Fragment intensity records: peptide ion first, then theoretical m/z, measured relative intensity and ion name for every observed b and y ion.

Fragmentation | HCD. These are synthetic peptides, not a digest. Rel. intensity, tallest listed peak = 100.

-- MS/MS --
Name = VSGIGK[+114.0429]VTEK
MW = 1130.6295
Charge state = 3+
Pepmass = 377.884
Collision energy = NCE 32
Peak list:
(147.113) 46 "y1"
(187.108) 24 "b2"
(244.129) 5 "b3"
(276.155) 22 "y2"
(357.213) 2 "b4"
(359.708) 12 "y5(2+)"
(377.203) 83 "y3"
(388.219) 4 "y6(2+)"
(414.235) 5 "b5"
(444.761) 7 "y7(2+)"
(476.271) 61 "y4"
(718.409) 66 "y5"
(775.431) 100 "y6"
(888.515) 7 "y7"
(945.536) 2 "y8"

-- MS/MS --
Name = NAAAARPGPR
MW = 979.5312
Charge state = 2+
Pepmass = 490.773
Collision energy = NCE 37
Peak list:
(175.119) 50 "y1"
(186.087) 90 "b2"
(257.124) 48 "b3"
(272.172) 9 "y2"
(327.196) 3 "y6(2+)"
(328.162) 17 "b4"
(329.193) 5 "y3"
(362.714) 7 "y7(2+)"
(398.233) 18 "y8(2+)"
(399.199) 5 "b5"
(426.246) 100 "y4"
(433.751) 23 "y9(2+)"
(555.300) 27 "b6"
(653.384) 7 "y6"
(709.374) 4 "b8"
(724.421) 13 "y7"
(795.458) 16 "y8"
(806.427) 14 "b9"

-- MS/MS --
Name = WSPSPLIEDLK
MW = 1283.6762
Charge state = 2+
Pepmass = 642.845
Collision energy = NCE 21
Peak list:
(260.197) 4 "y2"
(274.119) 28 "b2"
(414.247) 3 "y7(2+)"
(458.203) 2 "b4"
(504.266) 3 "y4"
(506.290) 100 "y9(2+)"
(549.806) 4 "y10(2+)"
(617.350) 2 "y5"
(827.487) 10 "y7"
(914.519) 3 "y8"
(1011.572) 46 "y9"
(1025.494) 1 "b9"
(1098.604) 4 "y10"

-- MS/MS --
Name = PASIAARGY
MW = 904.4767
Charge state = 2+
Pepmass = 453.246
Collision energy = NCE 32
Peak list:
(169.097) 34 "b2"
(256.129) 18 "b3"
(369.213) 2 "b4"
(395.204) 2 "y3"
(466.241) 9 "y4"
(537.278) 42 "y5"
(650.362) 19 "y6"
(737.394) 100 "y7"
(808.431) 74 "y8"

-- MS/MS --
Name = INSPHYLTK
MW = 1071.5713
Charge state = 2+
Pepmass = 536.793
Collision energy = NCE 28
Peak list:
(147.113) 18 "y1"
(228.134) 73 "b2"
(248.160) 17 "y2"
(315.166) 27 "b3"
(331.187) 11 "y5(2+)"
(361.245) 7 "y3"
(379.713) 16 "y6(2+)"
(423.229) 30 "y7(2+)"
(480.251) 49 "y8(2+)"
(524.308) 19 "y4"
(549.278) 6 "b5"
(661.367) 19 "y5"
(712.341) 10 "b6"
(758.420) 89 "y6"
(825.425) 8 "b7"
(845.452) 100 "y7"
(926.473) 8 "b8"
(959.495) 60 "y8"

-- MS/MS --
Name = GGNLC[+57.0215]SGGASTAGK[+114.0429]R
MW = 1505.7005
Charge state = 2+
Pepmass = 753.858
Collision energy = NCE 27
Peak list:
(175.119) 12 "y1"
(229.093) 31 "b3"
(342.177) 25 "b4"
(474.278) 17 "y3"
(502.208) 14 "b5"
(545.315) 12 "y4"
(583.273) 12 "y11(2+)"
(589.240) 5 "b6"
(639.815) 13 "y12(2+)"
(646.363) 14 "y5"
(696.836) 15 "y13(2+)"
(733.395) 31 "y6"
(774.320) 5 "b9"
(804.432) 14 "y7"
(861.454) 26 "y8"
(918.475) 51 "y9"
(1005.507) 100 "y10"
(1033.437) 4 "b12"
(1165.538) 83 "y11"
(1278.622) 6 "y12"

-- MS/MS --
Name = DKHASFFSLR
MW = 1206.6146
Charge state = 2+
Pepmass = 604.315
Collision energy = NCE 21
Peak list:
(175.119) 2 "y1"
(244.129) 16 "b2"
(375.235) 2 "y3"
(381.188) 11 "b3"
(452.225) 14 "b4"
(482.754) 100 "y8(2+)"
(522.303) 4 "y4"
(539.257) 4 "b5"
(546.801) 48 "y9(2+)"
(669.372) 4 "y5"
(686.326) 2 "b6"
(756.404) 20 "y6"
(827.441) 27 "y7"
(964.500) 27 "y8"
(1033.510) 1 "b9"

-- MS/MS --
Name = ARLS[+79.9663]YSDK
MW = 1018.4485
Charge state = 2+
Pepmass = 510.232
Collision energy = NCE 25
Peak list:
(147.113) 100 "y1"
(228.146) 13 "b2"
(262.140) 34 "y2"
(341.230) 13 "b3"
(349.172) 21 "y3"
(474.713) 6 "y7(2+)"
(508.228) 18 "b4"
(512.235) 50 "y4"
(679.233) 9 "y5"
(758.323) 15 "b6"
(792.318) 5 "y6"
(873.350) 65 "b7"